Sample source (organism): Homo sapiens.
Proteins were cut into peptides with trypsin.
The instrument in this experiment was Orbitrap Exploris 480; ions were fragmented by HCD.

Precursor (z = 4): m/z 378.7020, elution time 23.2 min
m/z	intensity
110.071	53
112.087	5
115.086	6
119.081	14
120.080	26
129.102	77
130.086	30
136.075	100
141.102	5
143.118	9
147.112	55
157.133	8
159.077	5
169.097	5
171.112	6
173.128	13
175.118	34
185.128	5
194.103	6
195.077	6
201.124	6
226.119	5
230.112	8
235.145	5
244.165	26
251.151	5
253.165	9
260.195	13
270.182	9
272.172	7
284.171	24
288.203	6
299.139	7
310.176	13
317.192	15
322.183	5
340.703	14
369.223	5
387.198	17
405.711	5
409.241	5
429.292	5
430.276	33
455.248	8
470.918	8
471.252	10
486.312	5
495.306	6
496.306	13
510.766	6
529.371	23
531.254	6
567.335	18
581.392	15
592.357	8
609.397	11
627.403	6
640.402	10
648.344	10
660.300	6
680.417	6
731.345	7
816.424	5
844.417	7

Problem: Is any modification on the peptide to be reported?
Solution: No, none to report.

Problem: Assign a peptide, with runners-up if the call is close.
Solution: TDRTGETALHLAAR, 99%

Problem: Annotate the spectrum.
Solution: 110.071 -> imm H | 175.118 -> y1 | 430.276 -> y4 | 284.171 -> y5++ | 567.335 -> y5 | 317.192 -> y3 | 471.252 -> y13+++ isotope | 470.918 -> y13+++ | 531.254 -> b5 | 680.417 -> y6 | 660.300 -> b6 | 112.087 -> imm R-NH3

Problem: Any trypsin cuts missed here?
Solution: Yes, 1: after R3.

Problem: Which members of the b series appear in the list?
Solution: b5 and b6.